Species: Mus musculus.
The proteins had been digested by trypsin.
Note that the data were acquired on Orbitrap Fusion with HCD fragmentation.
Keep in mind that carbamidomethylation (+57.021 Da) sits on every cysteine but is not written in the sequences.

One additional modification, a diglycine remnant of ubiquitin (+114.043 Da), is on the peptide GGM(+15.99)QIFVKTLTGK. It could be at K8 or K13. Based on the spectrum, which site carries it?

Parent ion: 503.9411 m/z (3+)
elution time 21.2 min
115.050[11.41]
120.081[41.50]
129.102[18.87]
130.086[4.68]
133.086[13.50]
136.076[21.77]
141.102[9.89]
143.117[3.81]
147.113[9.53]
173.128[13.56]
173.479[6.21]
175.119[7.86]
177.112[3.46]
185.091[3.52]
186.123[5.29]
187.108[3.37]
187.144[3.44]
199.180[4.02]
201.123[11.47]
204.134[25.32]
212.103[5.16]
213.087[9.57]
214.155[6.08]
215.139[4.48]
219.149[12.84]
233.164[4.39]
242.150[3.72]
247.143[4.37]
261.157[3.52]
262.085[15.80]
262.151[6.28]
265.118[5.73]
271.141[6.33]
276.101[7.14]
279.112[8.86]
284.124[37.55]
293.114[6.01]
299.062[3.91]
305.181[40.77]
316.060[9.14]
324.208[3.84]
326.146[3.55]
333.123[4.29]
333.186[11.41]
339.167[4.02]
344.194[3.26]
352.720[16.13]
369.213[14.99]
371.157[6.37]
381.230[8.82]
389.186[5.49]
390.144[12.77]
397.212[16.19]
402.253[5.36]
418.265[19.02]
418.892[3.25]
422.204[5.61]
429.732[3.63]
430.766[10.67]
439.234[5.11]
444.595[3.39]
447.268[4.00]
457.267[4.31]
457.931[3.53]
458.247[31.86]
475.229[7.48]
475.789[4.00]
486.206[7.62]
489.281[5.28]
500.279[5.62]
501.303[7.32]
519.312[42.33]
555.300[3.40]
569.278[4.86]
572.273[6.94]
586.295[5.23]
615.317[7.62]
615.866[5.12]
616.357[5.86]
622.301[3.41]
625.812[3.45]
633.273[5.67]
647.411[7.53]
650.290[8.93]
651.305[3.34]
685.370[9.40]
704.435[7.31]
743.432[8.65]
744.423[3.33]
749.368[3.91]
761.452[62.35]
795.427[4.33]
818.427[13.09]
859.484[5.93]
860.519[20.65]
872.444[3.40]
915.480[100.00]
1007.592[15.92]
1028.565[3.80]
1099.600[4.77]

Judged by y2 at 204.134, y3 at 305.181 and y5 at 519.312, the fit is to K8 and not to K13. The modified residue is K8: GGM(+15.99)QIFVK(+114.04)TLTGK.

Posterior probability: 0.99
Peak labels: 761.452: y6; 519.312: y5; 120.081: immonium F; 305.181: y3; 204.134: y2; 860.519: y7; 418.265: y4; 129.102: y1-H2O; 1007.592: y8; 262.085: b3; 390.144: b4; 201.123: y4-NH3++; 115.050: b2; 430.766: y7++; 147.113: y1; 685.370: b7-CH4SO; 650.290: b6; 381.230: y6++; 743.432: y6-H2O; 486.206: b5-NH3; 501.303: y5-H2O; 616.357: y10-NH3++; 633.273: b6-NH3; 389.186: internal M(+15.99)QI; 186.123: y2-H2O; 489.281: internal FVK(+114.04); 586.295: b6-CH4SO; 615.866: y10-H2O++; 130.086: y1-NH3; 333.123: internal GM(+15.99)Q; 749.368: b7; 326.146: b4-CH4SO; 622.301: a6; 187.108: y2-NH3; 744.423: y6-NH3